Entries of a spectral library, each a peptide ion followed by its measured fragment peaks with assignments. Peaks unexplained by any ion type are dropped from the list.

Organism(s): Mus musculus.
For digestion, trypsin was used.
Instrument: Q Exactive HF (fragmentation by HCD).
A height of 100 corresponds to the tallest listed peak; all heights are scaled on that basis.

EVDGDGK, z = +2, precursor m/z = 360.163
129.102 Th, 11 "y_1-H2O"
130.086 Th, 2 "y_1-NH3"
145.061 Th, 2 "internal DG-CO"
147.113 Th, 8 "y_1"
173.056 Th, 2 "internal DG"
186.124 Th, 4 "y_2-H2O"
201.123 Th, 100 "a_2"
204.134 Th, 33 "y_2"
229.118 Th, 5 "b_2"
288.082 Th, 3 "internal DGD"
301.149 Th, 1 "y_3-H2O"
319.160 Th, 5 "y_3"
358.171 Th, 3 "y_4-H2O"
376.183 Th, 17 "y_4"
473.197 Th, 6 "y_5-H2O"
474.187 Th, 4 "y_5-NH3"
491.209 Th, 46 "y_5"
Posterior probability: 99%